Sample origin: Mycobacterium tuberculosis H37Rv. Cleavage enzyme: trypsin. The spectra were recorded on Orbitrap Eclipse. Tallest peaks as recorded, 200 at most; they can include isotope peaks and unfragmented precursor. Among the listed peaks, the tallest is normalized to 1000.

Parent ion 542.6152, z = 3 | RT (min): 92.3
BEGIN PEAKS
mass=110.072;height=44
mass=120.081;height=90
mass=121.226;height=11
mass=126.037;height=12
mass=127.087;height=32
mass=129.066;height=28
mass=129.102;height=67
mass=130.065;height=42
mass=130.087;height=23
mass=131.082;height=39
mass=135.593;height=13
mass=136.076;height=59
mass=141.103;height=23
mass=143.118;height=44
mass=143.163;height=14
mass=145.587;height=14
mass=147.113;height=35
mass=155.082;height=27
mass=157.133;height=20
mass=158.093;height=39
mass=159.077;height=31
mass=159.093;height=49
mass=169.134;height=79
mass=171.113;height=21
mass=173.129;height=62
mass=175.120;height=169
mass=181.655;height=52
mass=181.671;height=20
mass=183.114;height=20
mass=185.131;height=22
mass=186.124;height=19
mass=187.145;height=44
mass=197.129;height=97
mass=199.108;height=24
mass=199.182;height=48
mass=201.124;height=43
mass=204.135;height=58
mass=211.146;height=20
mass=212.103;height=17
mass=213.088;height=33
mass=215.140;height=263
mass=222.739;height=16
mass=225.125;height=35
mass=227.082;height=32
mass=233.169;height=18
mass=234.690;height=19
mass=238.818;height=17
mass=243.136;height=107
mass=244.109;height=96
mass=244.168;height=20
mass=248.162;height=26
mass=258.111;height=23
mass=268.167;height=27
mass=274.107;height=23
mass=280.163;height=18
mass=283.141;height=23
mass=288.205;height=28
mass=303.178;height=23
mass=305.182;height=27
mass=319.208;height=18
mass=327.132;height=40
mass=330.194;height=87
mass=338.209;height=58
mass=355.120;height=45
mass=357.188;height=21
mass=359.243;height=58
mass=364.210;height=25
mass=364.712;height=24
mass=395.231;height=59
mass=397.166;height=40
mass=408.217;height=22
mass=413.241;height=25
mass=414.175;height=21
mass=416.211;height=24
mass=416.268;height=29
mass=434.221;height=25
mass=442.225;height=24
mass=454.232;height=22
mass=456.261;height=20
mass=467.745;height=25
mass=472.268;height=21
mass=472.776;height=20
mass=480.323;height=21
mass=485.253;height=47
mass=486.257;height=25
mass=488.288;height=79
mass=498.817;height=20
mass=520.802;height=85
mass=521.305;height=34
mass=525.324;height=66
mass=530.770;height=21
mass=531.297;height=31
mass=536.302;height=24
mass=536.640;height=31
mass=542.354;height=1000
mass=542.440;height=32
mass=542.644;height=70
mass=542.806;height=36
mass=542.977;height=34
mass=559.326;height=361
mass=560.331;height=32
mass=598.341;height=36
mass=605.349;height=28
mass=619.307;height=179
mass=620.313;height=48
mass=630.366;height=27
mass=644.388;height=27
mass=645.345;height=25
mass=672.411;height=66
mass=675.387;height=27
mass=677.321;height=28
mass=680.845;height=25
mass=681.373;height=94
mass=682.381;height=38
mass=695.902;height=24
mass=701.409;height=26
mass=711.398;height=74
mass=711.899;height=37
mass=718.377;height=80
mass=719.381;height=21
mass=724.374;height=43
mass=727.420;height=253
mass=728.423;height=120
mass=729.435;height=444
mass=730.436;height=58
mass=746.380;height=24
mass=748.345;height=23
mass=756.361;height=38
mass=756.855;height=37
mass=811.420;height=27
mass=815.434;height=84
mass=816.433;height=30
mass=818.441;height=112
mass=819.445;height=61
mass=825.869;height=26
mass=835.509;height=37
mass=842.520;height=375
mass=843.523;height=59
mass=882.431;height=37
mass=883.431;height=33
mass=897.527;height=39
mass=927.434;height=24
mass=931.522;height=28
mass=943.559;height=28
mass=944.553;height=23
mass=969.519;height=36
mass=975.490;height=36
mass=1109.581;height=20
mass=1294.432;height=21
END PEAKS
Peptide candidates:
1) GPGQMLGGLPVGQMGAR, 90%
Mods: none | Precursor error: +3.7 ppm | Share of listed intensity explained: 10% | Backbone bonds with an ion: 8 of 16 | Taxon: Mycobacterium tuberculosis | Measured neutral mass: 1624.824 Da | Order taken from the database: G1-P2, Q4-L9, G12-Q13, G15-A16
Labelled peaks: 127.087 -> a2 | 155.082 -> b2 | 158.093 -> y1-NH3 | 175.120 -> y1 | 212.103 -> b3 | 303.178 -> y3 | 408.217 -> y8(2+) | 416.211 -> y4-H2O | 434.221 -> y4 | 619.307 -> y6 | 620.313 -> y6 13C | 718.377 -> y7 | 719.381 -> y7 13C | 811.420 -> b9 | 815.434 -> y8 | 816.433 -> y8 13C
Further peaks fit a co-eluting peptide: EILGIAEAIR [z=2] - 243.136 -> b2 | 288.205 -> y2 | 359.243 -> y3 | 413.241 -> b4 | 488.288 -> y4 | 559.326 -> y5 | 672.411 -> y6 | 729.435 -> y7 | 842.520 -> y8